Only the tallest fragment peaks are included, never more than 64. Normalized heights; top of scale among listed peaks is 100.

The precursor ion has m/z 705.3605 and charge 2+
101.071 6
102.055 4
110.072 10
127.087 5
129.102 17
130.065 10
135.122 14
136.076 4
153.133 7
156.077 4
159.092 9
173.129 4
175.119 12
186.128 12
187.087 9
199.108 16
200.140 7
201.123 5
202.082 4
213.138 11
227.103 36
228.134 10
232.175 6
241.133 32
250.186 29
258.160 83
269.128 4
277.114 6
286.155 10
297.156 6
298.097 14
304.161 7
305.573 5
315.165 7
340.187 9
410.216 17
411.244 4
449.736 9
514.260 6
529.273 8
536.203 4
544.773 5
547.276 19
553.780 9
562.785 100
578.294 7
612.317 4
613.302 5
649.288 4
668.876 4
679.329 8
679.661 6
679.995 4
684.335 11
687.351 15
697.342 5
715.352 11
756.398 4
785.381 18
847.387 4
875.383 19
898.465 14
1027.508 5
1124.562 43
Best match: WVPEITHHC[Carbamidomethyl]PK[Label:13C(6)]
Conf.: secure
Close rivals: none
Modified residues: carbamidomethylation on C9 and a heavy SILAC label on K11
Chemical formula: C58[13C]6H94N18O16S
Monoisotopic mass: 1408.7017 Da
Precursor error: +3.4 ppm
From protein: Cell division control protein 42 homolog (Cdc42, P60766)
Species: Mus musculus
Measured neutral mass: 1408.706 Da
Residues the ladder does not order: none
Ions assigned: E immonium at 102.055, H immonium at 110.072, y_1-H2O at 135.122, y_1 at 153.133, W immonium at 159.092, int PE-CO at 199.108, int PE at 227.103, y_2-H2O at 232.175, y_2 at 250.186, a_2 at 258.160, b_2 at 286.155, int HC[Carbamidomethyl] at 298.097, int PEI at 340.187, y_3 at 410.216, y_7^2+ at 449.736, y_8^2+ at 514.260, int THHC[Carbamidomethyl] at 536.203, y_4 at 547.276, y_9-H2O^2+ at 553.780, y_9^2+ at 562.785, int PEITH at 578.294, y_10^2+ at 612.317, y_5 at 684.335, int PEITHH at 715.352, y_6 at 785.381, y_7 at 898.465, y_8 at 1027.508, y_9 at 1124.562

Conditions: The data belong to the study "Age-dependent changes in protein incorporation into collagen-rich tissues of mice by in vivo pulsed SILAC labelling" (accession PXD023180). The sample analysed here came from Mus musculus. Recorded for this sample: treatment: pulsed SILAC heavy lysine diet. Proteolysis: trypsin. Which fragmentation method? HCD.